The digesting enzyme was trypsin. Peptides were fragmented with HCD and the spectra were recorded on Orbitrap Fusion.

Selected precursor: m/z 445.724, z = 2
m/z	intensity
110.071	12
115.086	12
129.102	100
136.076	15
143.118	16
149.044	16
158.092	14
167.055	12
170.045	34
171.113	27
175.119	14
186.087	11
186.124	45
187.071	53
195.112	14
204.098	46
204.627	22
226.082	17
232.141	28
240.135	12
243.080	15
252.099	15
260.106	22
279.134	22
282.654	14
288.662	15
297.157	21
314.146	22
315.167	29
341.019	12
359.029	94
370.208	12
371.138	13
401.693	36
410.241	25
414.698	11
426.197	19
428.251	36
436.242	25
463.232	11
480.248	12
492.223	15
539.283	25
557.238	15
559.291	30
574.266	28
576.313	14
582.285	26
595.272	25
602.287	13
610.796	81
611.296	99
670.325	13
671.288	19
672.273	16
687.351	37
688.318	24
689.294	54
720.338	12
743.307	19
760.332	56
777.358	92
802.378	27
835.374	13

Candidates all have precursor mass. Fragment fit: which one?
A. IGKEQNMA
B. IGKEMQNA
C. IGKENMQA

Best fit: B

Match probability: 0.99
Marked peaks: y(2) = 204.098, y(6) = 720.338, y(7) = 777.358, b(2) = 171.113, b(4) = 428.251, b(5) = 559.291, b(6) = 687.351, y(2)-H2O = 186.087, y(2)-NH3 = 187.071, y(3)-H2O = 314.146, y(7)-NH3 = 760.332, b(4)-H2O = 410.241, b(6)-NH3 = 670.325, a(2) = 143.118, internal GKE-H2O = 297.157, internal GKE = 315.167